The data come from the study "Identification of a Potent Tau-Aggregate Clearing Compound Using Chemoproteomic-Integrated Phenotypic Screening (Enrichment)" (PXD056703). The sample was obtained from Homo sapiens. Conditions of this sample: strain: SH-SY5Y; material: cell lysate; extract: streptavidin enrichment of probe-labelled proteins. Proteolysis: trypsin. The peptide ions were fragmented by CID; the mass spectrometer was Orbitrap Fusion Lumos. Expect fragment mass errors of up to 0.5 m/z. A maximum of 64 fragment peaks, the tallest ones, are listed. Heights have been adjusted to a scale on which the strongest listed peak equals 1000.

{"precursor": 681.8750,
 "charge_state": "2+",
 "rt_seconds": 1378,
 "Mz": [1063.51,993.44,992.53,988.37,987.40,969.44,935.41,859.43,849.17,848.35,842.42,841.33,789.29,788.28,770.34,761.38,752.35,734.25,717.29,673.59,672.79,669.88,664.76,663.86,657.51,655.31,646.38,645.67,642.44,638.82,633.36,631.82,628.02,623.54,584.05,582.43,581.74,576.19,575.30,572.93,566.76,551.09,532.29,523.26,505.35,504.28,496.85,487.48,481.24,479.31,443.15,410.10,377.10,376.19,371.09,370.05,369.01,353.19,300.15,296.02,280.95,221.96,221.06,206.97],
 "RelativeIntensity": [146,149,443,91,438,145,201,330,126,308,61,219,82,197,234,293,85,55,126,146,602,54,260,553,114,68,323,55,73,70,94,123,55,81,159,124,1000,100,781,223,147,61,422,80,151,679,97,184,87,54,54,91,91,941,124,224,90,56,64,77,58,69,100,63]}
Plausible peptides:
  TVVAGSSDAAQK[TMT6plex]	99%
Calculated monoisotopic mass: 1361.7353 Da
Intensity explained: 70%
Bonds covered: 10 of 11
Protein: Putative hydrolase DDAH2 (DDAH2, O95865)
Observed mass: 1361.735 Da
Stretches of unproven order: T1-V2
Matched peaks:
  300.15 b3
  353.19 b4-H2O
  376.19 y1
  377.10 y1 iso1
  410.10 b5-H2O
  496.85 y8 2+
  504.28 y2
  505.35 y2 iso1
  532.29 y9 2+
  575.30 y3
  576.19 y3 iso1
  581.74 y10 2+
  646.38 y4
  672.79 parent-H2O 2+
  717.29 b8
  761.38 y5
  770.34 b9-H2O
  788.28 b9
  789.29 b9 iso1
  841.33 b10-H2O
  842.42 b10-H2O iso1
  848.35 y6
  849.17 y6 iso1
  859.43 b10
  935.41 y7
  969.44 b11-H2O
  987.40 b11
  988.37 b11 iso1
  992.53 y8
  993.44 y8 iso1
  1063.51 y9